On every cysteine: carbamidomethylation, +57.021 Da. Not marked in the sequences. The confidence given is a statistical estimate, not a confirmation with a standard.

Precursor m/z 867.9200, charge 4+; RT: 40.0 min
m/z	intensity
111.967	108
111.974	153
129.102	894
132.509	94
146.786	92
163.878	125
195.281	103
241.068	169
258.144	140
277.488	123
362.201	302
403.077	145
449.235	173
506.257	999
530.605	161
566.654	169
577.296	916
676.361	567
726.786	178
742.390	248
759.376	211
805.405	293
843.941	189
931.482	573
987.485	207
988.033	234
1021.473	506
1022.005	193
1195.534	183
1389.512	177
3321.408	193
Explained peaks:
  506.257 y(5)
  577.296 y(6)
  129.102 y(1)-H2O
  931.482 b(9)
  676.361 y(7)
  1021.473 y(10)
  362.201 y(3)
  805.405 y(8)
  1195.534 y(12)
  449.235 y(4)
  258.144 y(2)-NH3
Peptide candidates:
  TAKPFESGLQQTEDKSLLN[+0.9840]QGSSSEEVAGSSQK (0.35)
  TAKPFESGLQ[+0.9840]QTEDKSLLNQGSSSEEVAGSSQK (0.20)
  TAKPFESGLQQTEDKSLLNQ[+0.9840]GSSSEEVAGSSQK (0.15)
  TAKPFESGLQQ[+0.9840]TEDKSLLNQGSSSEEVAGSSQK (0.15)
Source protein: Trafficking kinesin-binding protein 2 (TRAK2, O60296) | Position in protein: 438-470 | Protein's organism: Homo sapiens | Measured neutral mass: 3467.651 Da

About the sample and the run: Organism of origin: Homo sapiens. Fragmentation type: HCD.